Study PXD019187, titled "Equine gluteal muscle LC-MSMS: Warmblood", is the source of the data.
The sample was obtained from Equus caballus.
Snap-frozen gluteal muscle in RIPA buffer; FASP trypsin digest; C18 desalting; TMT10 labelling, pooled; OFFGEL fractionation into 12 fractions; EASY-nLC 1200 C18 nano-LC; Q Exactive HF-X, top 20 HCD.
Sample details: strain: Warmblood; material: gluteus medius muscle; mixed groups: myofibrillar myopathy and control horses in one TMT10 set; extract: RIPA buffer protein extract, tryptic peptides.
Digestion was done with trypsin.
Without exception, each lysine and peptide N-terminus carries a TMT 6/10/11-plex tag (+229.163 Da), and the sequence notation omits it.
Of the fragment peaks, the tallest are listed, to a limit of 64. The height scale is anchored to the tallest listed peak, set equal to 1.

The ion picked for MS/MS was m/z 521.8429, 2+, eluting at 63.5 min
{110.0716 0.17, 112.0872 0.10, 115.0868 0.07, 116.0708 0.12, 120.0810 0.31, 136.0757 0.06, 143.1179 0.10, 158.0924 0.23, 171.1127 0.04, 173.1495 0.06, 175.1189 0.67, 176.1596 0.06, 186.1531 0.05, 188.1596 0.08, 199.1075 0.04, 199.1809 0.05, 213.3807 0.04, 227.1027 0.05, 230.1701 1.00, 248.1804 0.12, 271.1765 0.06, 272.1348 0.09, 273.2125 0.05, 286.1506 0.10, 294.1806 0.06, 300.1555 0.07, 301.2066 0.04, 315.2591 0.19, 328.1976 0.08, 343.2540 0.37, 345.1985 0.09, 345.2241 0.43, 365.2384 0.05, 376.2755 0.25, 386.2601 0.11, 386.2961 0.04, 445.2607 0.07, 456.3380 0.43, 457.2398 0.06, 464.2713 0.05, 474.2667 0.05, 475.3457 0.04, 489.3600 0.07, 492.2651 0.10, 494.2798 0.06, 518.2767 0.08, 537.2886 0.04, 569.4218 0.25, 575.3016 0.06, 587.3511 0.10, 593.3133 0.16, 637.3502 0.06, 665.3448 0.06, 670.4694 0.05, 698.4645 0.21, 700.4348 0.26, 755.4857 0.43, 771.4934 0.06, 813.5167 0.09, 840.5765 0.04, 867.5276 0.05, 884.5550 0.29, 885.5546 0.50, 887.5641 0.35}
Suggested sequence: LIIEGIR (confidence 0.99)
PTMs: only the fixed ones | Chemical formula: C45[13C]4H88N11[15N]O12 | Theoretical neutral mass: 1041.6749 Da | Precursor error: -3.5 ppm | Matched intensity: 55% | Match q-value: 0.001 | Residues the ladder does not order: none
Assigned peaks:
- 175.1189: y1
- 345.2241: y3
- 474.2667: y4
- 587.3511: y5
- 294.1806: y5++
- 700.4348: y6
- 343.2540: b1
- 456.3380: b2
- 569.4218: b3
- 698.4645: b4
- 755.4857: b5
- 158.0924: y1-NH3
- 271.1765: y2-NH3
- 328.1976: y3-NH3
- 457.2398: y4-NH3
- 315.2591: a1
- 670.4694: a4
- 143.1179: internal GI-CO
- 171.1127: internal GI
- 300.1555: internal IEG
- 112.0872: imm(R-NH3)
- 230.1701: tag ion